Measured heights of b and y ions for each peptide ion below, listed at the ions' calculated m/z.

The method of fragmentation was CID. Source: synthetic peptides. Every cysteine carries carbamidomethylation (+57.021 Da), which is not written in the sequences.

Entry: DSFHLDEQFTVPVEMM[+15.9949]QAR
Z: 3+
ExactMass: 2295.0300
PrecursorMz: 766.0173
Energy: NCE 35
Mz: [244.100,246.156,261.129,350.135,358.156,374.215,391.170,487.194,489.231,521.250,538.765,560.241,589.289,600.278,610.765,652.291,660.299,715.305,726.852,781.333,791.374,822.881,844.347,880.402,888.401,905.429,961.919,972.406,977.454,1025.948,1047.493,1061.466,1076.523,1119.474,1177.570,1220.522,1319.590,1324.639,1515.711,1644.754]
rel: [1,1,1,1,1,2,1,2,70,3,6,5,2,2,11,26,18,3,2,12,1,2,1,4,3,1,3,4,100,2,1,9,3,2,3,3,21,1,1,1]
ann: ["b4++","y2","y4++","b3","b6++","y3","y6++","b4","y8++","y4","y9++","b9++","y10++","b5","b10++","y5","b11++","b6","y12++","y6","y13++","b14++","b7","y7","b15++","y15++","b16++","b8","y8","b17++","y17++","b18++","y9","b9","y10","b10","b11","y11","b13","b14"]

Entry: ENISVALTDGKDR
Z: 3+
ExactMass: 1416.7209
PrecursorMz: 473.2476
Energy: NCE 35
Mz: [175.119,238.135,244.093,290.146,295.648,346.172,357.177,402.714,418.241,438.233,444.209,475.262,487.767,531.283,543.277,564.798,587.825,590.289,614.314,622.312,644.846,691.337,727.398,804.421,828.446,875.458,943.473]
rel: [1,1,1,1,2,7,1,18,1,100,1,1,28,62,1,1,17,1,1,1,4,1,1,1,1,1,1]
ann: ["y1","y4++","b2","y2","y5++","y6++","b3","y7++","y3","y8++","b4","y4","y9++","y10++","b5","b11++","y11++","y5","b6","b12++","y12++","y6","b7","y7","b8","y8","b9"]

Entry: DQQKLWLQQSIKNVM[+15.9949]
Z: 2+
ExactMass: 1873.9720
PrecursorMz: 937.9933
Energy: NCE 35
Mz: [265.122,372.151,379.165,482.250,500.246,507.260,613.330,620.344,628.325,684.867,688.374,707.376,748.915,752.421,799.410,805.936,816.451,835.434,855.470,880.480,912.494,963.493,1040.552,1076.577,1168.611,1255.643,1262.656,1368.727,1375.740,1496.822,1503.835,1610.865,1631.894,1709.933]
rel: [1,6,6,3,6,22,23,8,2,3,1,21,6,12,36,21,6,14,100,47,30,12,14,33,15,7,42,20,19,14,3,2,1,1]
ann: ["y2","b3","y3","y8++","b4","y4","b5","y5","b10++","b11++","y11++","y6","b12++","y12++","b6","b13++","y13++","y7","b14++","y14++","b7","y8","b8","y9","b9","b10","y10","b11","y11","b12","y12","b13","y13","b14"]

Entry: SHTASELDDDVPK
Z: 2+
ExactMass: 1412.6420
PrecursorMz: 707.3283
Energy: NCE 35
Mz: [225.098,244.166,307.132,326.146,343.234,397.183,401.203,421.188,458.261,478.701,484.215,509.240,536.215,573.288,595.283,613.258,634.276,663.812,688.315,726.342,801.399,841.369,930.441,956.396,1017.474,1071.422,1088.511,1170.491,1189.558,1267.544]
rel: [48,34,1,20,18,8,1,1,17,1,7,1,1,22,9,16,1,12,18,9,24,17,19,16,48,29,80,72,100,1]
ann: ["b2","y2","b6++","b3","y3","b4","y7++","b8++","y4","b9++","b5","y9++","b10++","y5","y11++","b6","b12++","y12++","y6","b7","y7","b8","y8","b9","y9","b10","y10","b11","y11","b12"]